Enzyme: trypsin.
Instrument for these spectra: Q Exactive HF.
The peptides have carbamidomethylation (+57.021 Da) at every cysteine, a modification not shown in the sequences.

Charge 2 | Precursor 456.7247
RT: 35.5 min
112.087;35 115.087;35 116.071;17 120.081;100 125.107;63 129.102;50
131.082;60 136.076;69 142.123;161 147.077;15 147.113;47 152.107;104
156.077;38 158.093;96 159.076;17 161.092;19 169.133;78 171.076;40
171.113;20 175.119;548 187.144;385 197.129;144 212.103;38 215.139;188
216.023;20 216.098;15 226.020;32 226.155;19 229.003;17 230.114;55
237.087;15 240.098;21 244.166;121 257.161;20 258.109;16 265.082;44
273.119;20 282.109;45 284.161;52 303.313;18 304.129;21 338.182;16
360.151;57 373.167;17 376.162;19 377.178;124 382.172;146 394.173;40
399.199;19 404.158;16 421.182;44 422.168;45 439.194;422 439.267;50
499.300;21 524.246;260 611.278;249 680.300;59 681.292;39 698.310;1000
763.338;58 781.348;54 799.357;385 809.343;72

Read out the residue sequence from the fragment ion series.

With a charge of 2+, the precursor at m/z 456.7247 amounts to 911.435 Da as a neutral molecule.

y series, read from the C-terminus, starting from water plus a proton (19.018):
y1 175.119: +156.101 = R
y3 377.178: +202.059 = a gap (could be A + M, or D + S, in either order)
y4 524.246: +147.068 = F
y5 611.278: +87.032 = S
y6 698.310: +87.032 = S
y7 799.357: +101.047 = T
Last y ion to MH+: 113.09 = L/I

From these steps alone: LTSSF[gap 202.059]R. Read L as L or I.

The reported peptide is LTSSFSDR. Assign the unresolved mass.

202.059 Da is SD, whose residues add up to 202.059.
The peptide's calculated mass is 911.435 Da.

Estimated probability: 0.99
Fragment assignments:
y6: 698.310
y1: 175.119
y7: 799.357
a2: 187.144
y4: 524.246
y5: 611.278
b2: 215.139
b2-H2O: 197.129
y3: 377.178
imm(F): 120.081
y1-NH3: 158.093
y6-H2O: 680.300
y3-NH3: 360.151
y7-H2O: 781.348
b3-H2O: 284.161
imm(R-NH3): 112.087
y2-NH3: 273.119